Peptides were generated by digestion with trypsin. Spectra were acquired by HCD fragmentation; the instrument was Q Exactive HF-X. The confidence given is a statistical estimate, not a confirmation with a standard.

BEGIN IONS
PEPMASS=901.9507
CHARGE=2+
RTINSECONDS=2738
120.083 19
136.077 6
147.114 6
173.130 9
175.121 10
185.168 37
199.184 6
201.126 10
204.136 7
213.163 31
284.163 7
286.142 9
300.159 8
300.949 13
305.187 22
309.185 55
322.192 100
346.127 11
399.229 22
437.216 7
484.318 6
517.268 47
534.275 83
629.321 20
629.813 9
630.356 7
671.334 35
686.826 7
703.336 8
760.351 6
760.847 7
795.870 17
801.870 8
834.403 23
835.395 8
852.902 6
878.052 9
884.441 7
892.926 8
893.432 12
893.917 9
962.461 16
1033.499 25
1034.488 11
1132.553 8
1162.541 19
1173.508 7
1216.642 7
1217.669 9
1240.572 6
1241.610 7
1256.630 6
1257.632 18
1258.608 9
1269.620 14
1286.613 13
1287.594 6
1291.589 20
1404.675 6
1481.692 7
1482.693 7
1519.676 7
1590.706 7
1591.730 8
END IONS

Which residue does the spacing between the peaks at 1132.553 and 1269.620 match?
The peaks are 137.067 apart, matching histidine (H) with residue mass 137.059.

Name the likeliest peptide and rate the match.
LVADLEEAQYHPDFR - confident

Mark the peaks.
- 120.083: imm(F)
- 136.077: imm(Y)
- 175.121: y1+
- 185.168: a2+
- 213.163: b2+
- 286.142: int(VAD)
- 300.159: int(ADL)
- 322.192: y2+
- 399.229: b4+
- 437.216: y3+
- 534.275: y4+
- 671.334: y5+
- 760.351: y12++
- 760.847: y12++ 13C
- 795.870: y13++
- 834.403: y6+
- 893.432: p-NH3++
- 962.461: y7+
- 1033.499: y8+
- 1132.553: b10+
- 1162.541: y9+
- 1269.620: b11+
- 1291.589: y10+
- 1404.675: y11+
- 1481.692: b13+
- 1482.693: b13+ 13C
- 1519.676: y12+
Likely co-fragmented peptide: VTTEDPMNHFLPDTGK (2+), giving y1+ 147.114, b2+ 201.126, y2+ 204.136, y3+ 305.187, y5+ 517.268, y6+ 630.356, y11+ 1256.630